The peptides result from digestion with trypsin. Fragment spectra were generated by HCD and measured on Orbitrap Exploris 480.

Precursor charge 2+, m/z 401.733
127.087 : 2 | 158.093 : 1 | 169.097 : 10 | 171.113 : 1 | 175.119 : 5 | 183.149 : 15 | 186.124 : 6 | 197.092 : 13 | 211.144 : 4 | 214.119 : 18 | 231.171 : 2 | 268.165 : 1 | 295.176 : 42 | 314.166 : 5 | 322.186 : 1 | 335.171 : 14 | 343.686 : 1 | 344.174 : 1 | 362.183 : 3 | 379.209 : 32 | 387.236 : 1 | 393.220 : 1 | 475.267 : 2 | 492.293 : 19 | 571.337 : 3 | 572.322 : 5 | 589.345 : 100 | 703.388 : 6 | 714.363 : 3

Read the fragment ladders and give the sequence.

A neutral mass of 801.451 Da follows from the precursor at m/z 401.733 with charge 2+.

y series read C-terminus first; origin at water plus a proton (19.018):
y1 175.119: +156.101 = R
y2 322.186: +147.067 = F
y3 379.209: +57.023 = G
y4 492.293: +113.084 = L/I
y5 589.345: +97.052 = P
y6 703.388: +114.043 = N
Gap from the last y ion to MH+: 99.07 = V

The peptide that matches is VNPIGFR, with a calculated mass of 801.450 Da. The ladders do not distinguish L from I.

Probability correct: 99%
Peak identities:
| m/z | ion |
|---|---|
| 589.345 | y5+ |
| 295.176 | y5++ |
| 379.209 | y3+ |
| 492.293 | y4+ |
| 214.119 | b2+ |
| 183.149 | internal PI-CO |
| 197.092 | b2-NH3+ |
| 703.388 | y6+ |
| 186.124 | a2+ |
| 175.119 | y1+ |
| 572.322 | y5-NH3+ |
| 211.144 | internal PI |
| 362.183 | y3-NH3+ |
| 475.267 | y4-NH3+ |
| 171.113 | internal IG |
| 343.686 | y6-NH3++ |
| 322.186 | y2+ |
| 158.093 | y1-NH3+ |
| 268.165 | internal PIG |
| 393.220 | prec-NH3++ |